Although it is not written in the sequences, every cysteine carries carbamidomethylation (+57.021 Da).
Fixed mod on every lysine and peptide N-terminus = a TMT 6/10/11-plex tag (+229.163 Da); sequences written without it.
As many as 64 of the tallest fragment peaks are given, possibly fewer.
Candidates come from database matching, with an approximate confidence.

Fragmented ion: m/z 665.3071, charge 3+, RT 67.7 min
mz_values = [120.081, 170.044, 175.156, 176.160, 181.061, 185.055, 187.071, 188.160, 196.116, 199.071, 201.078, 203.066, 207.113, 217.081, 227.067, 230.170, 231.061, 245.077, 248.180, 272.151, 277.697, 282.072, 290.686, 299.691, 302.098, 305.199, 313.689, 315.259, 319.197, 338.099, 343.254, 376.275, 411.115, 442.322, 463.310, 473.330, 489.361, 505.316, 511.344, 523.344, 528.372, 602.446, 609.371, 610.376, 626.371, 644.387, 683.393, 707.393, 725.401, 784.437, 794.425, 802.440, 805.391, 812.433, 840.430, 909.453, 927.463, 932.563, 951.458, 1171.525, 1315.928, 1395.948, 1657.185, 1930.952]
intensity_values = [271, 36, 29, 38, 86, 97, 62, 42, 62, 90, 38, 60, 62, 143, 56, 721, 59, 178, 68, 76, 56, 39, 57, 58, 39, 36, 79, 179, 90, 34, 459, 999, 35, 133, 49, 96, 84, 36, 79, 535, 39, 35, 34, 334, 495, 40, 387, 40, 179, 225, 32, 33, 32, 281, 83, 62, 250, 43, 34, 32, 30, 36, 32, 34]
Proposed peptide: IVS(ph)DGEDEDDSFK (confidence 0.99)
Mods: phosphorylation on S3
Theoretical neutral mass: 1992.8971 Da
Cleavages seen: 7 of 12
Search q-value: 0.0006
Protein: DNA excision repair protein ERCC-6-like (ERCC6L, Q2NKX8)
Location: 1026-1038
Species: Homo sapiens
Matched peaks: y1 376.275 | y2 523.344 | y3 610.376 | y4 725.401 | y5 840.430 | b1 343.254 | b2 442.322 | y4-H2O 707.393 | y6-H2O 951.458 | b3-H3PO4 511.344 | b4-H3PO4 626.371 | b5-H3PO4 683.393 | b6-H3PO4 812.433 | b7-H3PO4 927.463 | b9-H3PO4 1171.525 | a1 315.259 | internal-DS-H2O 185.055 | internal-GE 187.071 | internal-DS 203.066 | internal-ED-CO 217.081 | internal-ED-H2O 227.067 | internal-DD 231.061 | internal-ED 245.077 | internal-DGE 302.098 | imm(F) 120.081 | whole tag 230.170

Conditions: The sample under study is from Homo sapiens. Experimental condition: material: biliary tract cancer cells; strain: KKU-100; time: 30 min; extract: Fe(III)-IMAC phosphopeptide enrichment. Peptides were generated by digestion with trypsin. The spectra were recorded on Q Exactive.